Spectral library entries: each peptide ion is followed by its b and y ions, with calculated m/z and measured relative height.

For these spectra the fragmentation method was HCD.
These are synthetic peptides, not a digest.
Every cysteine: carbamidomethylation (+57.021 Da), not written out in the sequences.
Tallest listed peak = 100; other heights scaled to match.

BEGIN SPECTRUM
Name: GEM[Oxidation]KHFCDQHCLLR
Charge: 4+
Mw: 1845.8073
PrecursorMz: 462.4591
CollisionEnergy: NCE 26
m/z (Th);Relative intensity;ion
175.119;16;y1
187.071;31;b2
281.163;19;y4(2+)
288.203;22;y2
300.134;15;b5(2+)
349.692;21;y5(2+)
401.287;43;y3
413.721;44;y6(2+)
416.859;22;y9(3+)
429.506;6;b10(3+)
471.235;6;y7(2+)
482.850;14;b11(3+)
511.197;95;b8(2+)
551.250;42;y8(2+)
554.255;81;y12(3+)
561.318;100;y4
575.226;17;b9(2+)
624.784;38;y9(2+)
643.756;14;b10(2+)
693.314;28;y10(2+)
698.377;7;y5
END SPECTRUM

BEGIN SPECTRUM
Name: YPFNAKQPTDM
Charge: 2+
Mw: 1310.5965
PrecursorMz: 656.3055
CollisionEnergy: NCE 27
m/z (Th);Relative intensity;ion
150.058;7;y1
261.123;28;b2
265.085;17;y2
366.133;3;y3
408.192;7;b3
463.186;59;y4
522.235;7;b4
524.267;14;b9(2+)
526.247;7;y9(2+)
574.774;100;y10(2+)
581.780;48;b10(2+)
591.244;10;y5
593.272;7;b5
719.339;17;y6
721.367;10;b6
790.376;21;y7
849.425;34;b7
904.419;38;y8
1047.526;7;b9
1051.488;41;y9
1148.541;10;y10
END SPECTRUM

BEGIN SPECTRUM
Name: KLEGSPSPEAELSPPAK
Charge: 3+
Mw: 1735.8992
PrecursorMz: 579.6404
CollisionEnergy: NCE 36
m/z (Th);Relative intensity;ion
147.113;5;y1
218.150;4;y2
242.186;2;b2
315.203;20;y3
371.229;4;b3
398.714;1;b8(2+)
412.255;100;y4
428.250;1;b4
463.235;2;b9(2+)
499.287;29;y5
515.282;23;b5
519.777;8;y10(2+)
612.372;14;y6
663.333;3;b13(2+)
699.367;30;b7
741.414;11;y7
812.451;19;y8
925.463;9;b9
941.494;7;y9
996.500;4;b10
1038.547;3;y10
1125.542;5;b11
END SPECTRUM

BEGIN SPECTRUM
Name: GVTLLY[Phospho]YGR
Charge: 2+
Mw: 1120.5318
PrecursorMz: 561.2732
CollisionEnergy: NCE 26
m/z (Th);Relative intensity;ion
157.097;13;b2
175.119;2;y1
232.140;4;y2
258.145;28;b3
371.229;10;b4
376.162;10;y5(2+)
395.204;12;y3
432.704;16;y6(2+)
483.228;18;y7(2+)
484.313;4;b5
638.233;64;y4
727.343;1;b6
751.317;100;y5
864.402;30;y6
947.427;1;b8
965.449;26;y7
END SPECTRUM

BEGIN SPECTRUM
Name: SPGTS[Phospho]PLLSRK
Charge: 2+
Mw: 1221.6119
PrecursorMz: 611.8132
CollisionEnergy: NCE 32
m/z (Th);Relative intensity;ion
147.113;10;y1
185.092;23;b2
242.114;17;b3
303.214;5;y2
343.161;12;b4
357.237;13;y6(2+)
390.246;24;y3
440.736;2;y7(2+)
491.260;3;y8(2+)
503.330;20;y4
510.160;4;b5
519.771;19;y9(2+)
538.760;6;b10(2+)
568.297;37;y10(2+)
616.414;8;y5
713.467;100;y6
880.465;8;y7
981.513;4;y8
1038.534;12;y9
END SPECTRUM

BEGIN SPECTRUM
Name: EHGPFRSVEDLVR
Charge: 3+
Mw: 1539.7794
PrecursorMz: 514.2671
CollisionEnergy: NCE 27
m/z (Th);Relative intensity;ion
175.119;3;y1
267.109;19;b2
324.130;3;b3
387.271;5;y3
487.275;2;y8(2+)
577.765;3;b10(2+)
609.336;19;y10(2+)
631.341;6;y5
637.846;100;y11(2+)
END SPECTRUM

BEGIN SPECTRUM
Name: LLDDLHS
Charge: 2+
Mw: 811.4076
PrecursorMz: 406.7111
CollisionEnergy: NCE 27
m/z (Th);Relative intensity;ion
227.175;20;b2
243.109;37;y2
356.193;16;y3
471.220;10;y4
586.247;100;y5
699.331;49;y6
END SPECTRUM

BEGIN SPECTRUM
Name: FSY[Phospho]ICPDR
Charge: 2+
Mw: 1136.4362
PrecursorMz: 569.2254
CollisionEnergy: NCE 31
m/z (Th);Relative intensity;ion
175.119;61;y1
235.108;28;b2
290.146;3;y2
387.199;95;y3
478.137;48;b3
495.691;18;y7(2+)
547.229;100;y4
591.221;13;b4
660.313;89;y5
903.343;88;y6
990.375;85;y7
END SPECTRUM

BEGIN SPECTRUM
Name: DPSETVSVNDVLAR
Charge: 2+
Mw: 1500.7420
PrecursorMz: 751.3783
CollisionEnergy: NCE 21
m/z (Th);Relative intensity;ion
175.119;4;y1
213.087;6;b2
246.156;10;y2
300.119;8;b3
359.240;9;y3
429.162;23;b4
458.309;4;y4
530.209;30;b5
573.336;5;y5
629.278;37;b6
645.338;5;y12(2+)
687.378;35;y6
693.865;8;y13(2+)
716.310;13;b7
786.447;19;y7
815.378;8;b8
873.479;100;y8
929.421;1;b9
972.547;39;y9
1044.448;2;b10
1073.595;46;y10
1143.516;3;b11
1202.638;8;y11
1256.600;5;b12
1289.670;6;y12
1327.638;3;b13
END SPECTRUM

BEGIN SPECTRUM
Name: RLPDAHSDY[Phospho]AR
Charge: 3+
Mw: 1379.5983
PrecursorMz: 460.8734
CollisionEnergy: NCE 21
m/z (Th);Relative intensity;ion
345.688;16;b6(2+)
389.204;4;b7(2+)
414.655;8;y6(2+)
446.717;4;b8(2+)
450.174;100;y7(2+)
482.272;57;b4
489.186;2;y3
553.309;10;b5
556.214;3;y9(2+)
603.751;3;b10(2+)
604.213;5;y4
612.756;3;y10(2+)
691.245;25;y5
END SPECTRUM

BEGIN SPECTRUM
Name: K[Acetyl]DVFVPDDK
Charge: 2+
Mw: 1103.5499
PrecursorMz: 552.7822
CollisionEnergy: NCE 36
m/z (Th);Relative intensity;ion
147.113;7;y1
262.140;38;y2
286.140;37;b2
287.148;1;y5(2+)
377.167;8;y3
385.208;30;b3
474.219;100;y4
532.277;6;b4
573.288;11;y5
720.356;9;y6
819.425;7;y7
843.425;1;b7
934.452;5;y8
END SPECTRUM